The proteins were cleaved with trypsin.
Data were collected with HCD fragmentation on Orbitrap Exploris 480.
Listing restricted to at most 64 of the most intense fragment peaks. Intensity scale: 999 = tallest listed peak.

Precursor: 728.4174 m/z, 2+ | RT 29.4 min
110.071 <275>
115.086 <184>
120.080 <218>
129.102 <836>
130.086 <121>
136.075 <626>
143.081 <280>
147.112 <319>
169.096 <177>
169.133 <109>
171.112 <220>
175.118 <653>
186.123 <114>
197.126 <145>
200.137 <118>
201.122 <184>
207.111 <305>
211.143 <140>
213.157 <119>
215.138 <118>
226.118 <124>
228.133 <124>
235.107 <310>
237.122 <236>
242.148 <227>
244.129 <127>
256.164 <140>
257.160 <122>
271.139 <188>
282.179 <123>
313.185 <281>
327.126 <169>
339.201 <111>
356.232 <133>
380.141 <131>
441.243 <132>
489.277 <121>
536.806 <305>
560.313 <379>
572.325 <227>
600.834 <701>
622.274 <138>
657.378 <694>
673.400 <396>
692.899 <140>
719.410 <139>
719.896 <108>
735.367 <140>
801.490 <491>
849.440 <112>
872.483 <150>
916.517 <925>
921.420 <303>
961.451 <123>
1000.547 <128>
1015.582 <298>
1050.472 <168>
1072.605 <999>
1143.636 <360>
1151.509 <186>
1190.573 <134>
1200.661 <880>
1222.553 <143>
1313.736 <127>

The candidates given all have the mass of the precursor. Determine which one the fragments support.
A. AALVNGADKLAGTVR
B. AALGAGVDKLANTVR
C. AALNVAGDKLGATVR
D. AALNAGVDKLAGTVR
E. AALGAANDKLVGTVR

B: AALGAGVDKLANTVR. Match counts for b and y ions: 8 for A, 20 for B, 9 for C, 10 for D and 13 for E.

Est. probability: 0.99
Labelled peaks: 175.118 y1 | 489.277 y4 | 560.313 y5 | 673.400 y6 | 801.490 y7 | 916.517 y8 | 1015.582 y9 | 1072.605 y10 | 536.806 y10++ | 1143.636 y11 | 572.325 y11++ | 1200.661 y12 | 600.834 y12++ | 1313.736 y13 | 657.378 y13++ | 692.899 y14++ | 143.081 b2 | 256.164 b3 | 313.185 b4 | 441.243 b6 | 257.160 y2-NH3 | 115.086 a2 | 719.410 parent-H2O++ | 719.896 parent-NH3++ | 171.112 internal LG | 201.122 internal TV | 228.133 internal AGV | 242.148 internal ALG | 244.129 internal DK
Probable co-eluting peptide: AYATEGEIC(+57.02)GVMR/2 at m/z 728.83, with 235.107 b2 | 622.274 y5 | 921.420 y8 | 1050.472 y9 | 1151.509 y10 | 1222.553 y11